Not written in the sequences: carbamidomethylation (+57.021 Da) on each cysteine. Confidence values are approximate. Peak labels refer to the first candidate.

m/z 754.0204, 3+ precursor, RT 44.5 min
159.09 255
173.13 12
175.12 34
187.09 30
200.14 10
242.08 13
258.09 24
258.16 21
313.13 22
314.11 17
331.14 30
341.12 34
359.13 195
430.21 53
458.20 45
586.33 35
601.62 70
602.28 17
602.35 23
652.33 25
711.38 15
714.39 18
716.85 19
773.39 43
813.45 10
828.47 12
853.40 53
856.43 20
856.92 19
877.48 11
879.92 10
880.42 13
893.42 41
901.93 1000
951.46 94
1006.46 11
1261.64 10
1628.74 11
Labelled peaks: 159.09 -> immonium W; 175.12 -> y1; 258.09 -> PC internal; 331.14 -> a3; 341.12 -> b3-H2O; 359.13 -> b3; 430.21 -> a4; 458.20 -> b4; 652.33 -> y10²⁺; 716.85 -> y11²⁺; 773.39 -> y12²⁺; 853.40 -> y13²⁺; 893.42 -> y14-NH3²⁺; 901.93 -> y14²⁺; 951.46 -> y15²⁺
Suggested sequence: N[+0.9840]GWVPCLEFETERGFVYR
Conf.: highly likely, 85%
Mods: deamidation on N1 | Precursor error: -1.1 ppm | Intensity explained: 82% | Precursor neutral mass: 2259.039 Da

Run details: Taxon: Nicotiana benthamiana. Sample conditions: material: leaf; treatment: vehicle (DMSO). The proteins were cleaved with trypsin. Fragmentation by HCD; spectra measured on Q Exactive.